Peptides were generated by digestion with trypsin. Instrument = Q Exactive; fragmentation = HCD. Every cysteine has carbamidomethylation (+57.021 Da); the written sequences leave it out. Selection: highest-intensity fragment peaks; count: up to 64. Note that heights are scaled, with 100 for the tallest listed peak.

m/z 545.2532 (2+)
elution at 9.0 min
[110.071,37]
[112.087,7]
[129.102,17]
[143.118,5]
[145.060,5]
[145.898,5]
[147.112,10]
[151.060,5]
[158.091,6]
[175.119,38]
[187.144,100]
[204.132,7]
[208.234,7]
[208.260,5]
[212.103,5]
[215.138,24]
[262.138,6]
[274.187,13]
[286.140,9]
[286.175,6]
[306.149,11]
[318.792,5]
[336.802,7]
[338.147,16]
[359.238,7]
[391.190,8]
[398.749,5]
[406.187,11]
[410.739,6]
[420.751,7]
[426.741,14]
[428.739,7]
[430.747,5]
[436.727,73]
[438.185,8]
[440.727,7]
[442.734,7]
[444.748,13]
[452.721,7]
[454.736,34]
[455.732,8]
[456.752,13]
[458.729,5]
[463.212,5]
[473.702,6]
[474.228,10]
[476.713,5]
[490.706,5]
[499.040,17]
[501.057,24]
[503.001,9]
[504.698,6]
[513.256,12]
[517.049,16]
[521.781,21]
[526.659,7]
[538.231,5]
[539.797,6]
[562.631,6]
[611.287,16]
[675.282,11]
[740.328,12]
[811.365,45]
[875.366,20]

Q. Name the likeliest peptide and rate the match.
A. TIAEHM(+15.99)TDR (0.99)

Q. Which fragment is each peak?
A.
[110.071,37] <immonium H>
[112.087,7] <immonium R-NH3>
[129.102,17] <unknown>
[143.118,5] <unknown>
[145.060,5] <unknown>
[145.898,5] <unknown>
[147.112,10] <unknown>
[151.060,5] <unknown>
[158.091,6] <y1-NH3>
[175.119,38] <y1>
[187.144,100] <a2>
[204.132,7] <unknown>
[208.234,7] <unknown>
[208.260,5] <unknown>
[212.103,5] <unknown>
[215.138,24] <b2>
[262.138,6] <unknown>
[274.187,13] <unknown>
[286.140,9] <unknown>
[286.175,6] <b3>
[306.149,11] <y5-CH4SO^2>
[318.792,5] <unknown>
[336.802,7] <unknown>
[338.147,16] <y5^2>
[359.238,7] <unknown>
[391.190,8] <y3>
[398.749,5] <unknown>
[406.187,11] <y7-CH4SO^2>
[410.739,6] <unknown>
[420.751,7] <unknown>
[426.741,14] <unknown>
[428.739,7] <unknown>
[430.747,5] <unknown>
[436.727,73] <unknown>
[438.185,8] <y7^2>
[440.727,7] <unknown>
[442.734,7] <unknown>
[444.748,13] <unknown>
[452.721,7] <unknown>
[454.736,34] <unknown>
[455.732,8] <unknown>
[456.752,13] <unknown>
[458.729,5] <unknown>
[463.212,5] <unknown>
[473.702,6] <unknown>
[474.228,10] <y4-CH4SO>
[476.713,5] <unknown>
[490.706,5] <unknown>
[499.040,17] <unknown>
[501.057,24] <unknown>
[503.001,9] <unknown>
[504.698,6] <unknown>
[513.256,12] <precursor-CH4SO^2>
[517.049,16] <unknown>
[521.781,21] <unknown>
[526.659,7] <unknown>
[538.231,5] <y4>
[539.797,6] <unknown>
[562.631,6] <unknown>
[611.287,16] <y5-CH4SO>
[675.282,11] <y5>
[740.328,12] <y6-CH4SO>
[811.365,45] <y7-CH4SO>
[875.366,20] <y7>

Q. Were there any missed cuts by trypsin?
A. No site was missed.

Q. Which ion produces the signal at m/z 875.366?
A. m/z 875.366 represents y7, namely the last 7 residues (AEHMTDR), charge 1+.